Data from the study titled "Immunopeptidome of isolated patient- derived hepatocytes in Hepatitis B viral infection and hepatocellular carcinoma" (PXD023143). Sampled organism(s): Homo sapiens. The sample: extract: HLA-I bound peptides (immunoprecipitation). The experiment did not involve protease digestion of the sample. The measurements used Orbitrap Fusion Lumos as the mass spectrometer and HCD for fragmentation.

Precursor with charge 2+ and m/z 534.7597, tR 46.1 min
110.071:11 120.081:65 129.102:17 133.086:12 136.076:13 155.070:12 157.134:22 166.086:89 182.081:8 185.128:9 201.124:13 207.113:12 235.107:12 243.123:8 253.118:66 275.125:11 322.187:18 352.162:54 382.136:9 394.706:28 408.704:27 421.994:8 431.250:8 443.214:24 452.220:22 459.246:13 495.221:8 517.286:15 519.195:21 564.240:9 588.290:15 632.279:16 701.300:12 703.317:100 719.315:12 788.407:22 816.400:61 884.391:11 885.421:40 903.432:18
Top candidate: AIHHEDLSF, probability 0.99
Modified residues: none
Molecular formula: C48H69N13O15
Theoretical neutral mass: 1067.5036 Da
Error: +1.2 ppm
Intensity explained: 81%
Bonds covered: 7 of 8
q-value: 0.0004
Protein match: Tyrosine-protein kinase HCK (HCK, P08631)
Position in protein: 91-99
Annotation:
110.071 11 immonium H
120.081 65 immonium F
129.102 17 ?
133.086 12 ?
136.076 13 ?
155.070 12 ?
157.134 22 a_2
166.086 89 y_1
182.081 8 ?
185.128 9 b_2
201.124 13 int(LS)
207.113 12 ?
235.107 12 y_2-H2O
243.123 8 ?
253.118 66 y_2
275.125 11 int(HH)
322.187 18 b_3
352.162 54 b_6^2+
382.136 9 int(HED)
394.706 28 ?
408.704 27 b_7^2+
421.994 8 ?
431.250 8 a_4
443.214 24 b_8-H2O^2+
452.220 22 b_8^2+
459.246 13 b_4
495.221 8 int(HEDL)
517.286 15 ?
519.195 21 int(HHED)
564.240 9 ?
588.290 15 b_5
632.279 16 ?
701.300 12 ?
703.317 100 b_6
719.315 12 ?
788.407 22 a_7
816.400 61 b_7
884.391 11 y_7
885.421 40 b_8-H2O
903.432 18 b_8